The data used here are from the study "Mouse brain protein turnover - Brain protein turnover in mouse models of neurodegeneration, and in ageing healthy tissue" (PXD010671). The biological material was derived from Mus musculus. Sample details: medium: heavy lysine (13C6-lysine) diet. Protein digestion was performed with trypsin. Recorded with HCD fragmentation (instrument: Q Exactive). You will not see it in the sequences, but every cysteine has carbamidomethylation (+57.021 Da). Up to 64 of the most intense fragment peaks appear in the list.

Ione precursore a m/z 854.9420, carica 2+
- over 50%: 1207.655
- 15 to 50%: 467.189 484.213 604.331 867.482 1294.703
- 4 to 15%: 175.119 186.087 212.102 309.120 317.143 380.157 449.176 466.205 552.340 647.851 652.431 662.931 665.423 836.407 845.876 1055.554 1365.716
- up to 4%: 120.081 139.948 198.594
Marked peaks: 552.340 -> y5; 665.423 -> y6 +L; 867.482 -> y8 +SD; 1207.655 -> y12; 604.331 -> y12 2+; 647.851 -> y13 2+ +S; 1365.716 -> y14 +A; 186.087 -> b2 +GQ; 484.213 -> b6-H2O; 317.143 -> internal-GTAS
Proposed sequence: GQGTASPGSVSDLAQTVK(+6) (good)
Modifications: a heavy SILAC label on K18
Theoretical neutral mass: 1707.8735 Da
Share of listed intensity explained: 62%
Bond coverage: 7 of 17
Source protein: Adenylate cyclase type 9 (Adcy9, P51830)
Location: 605-622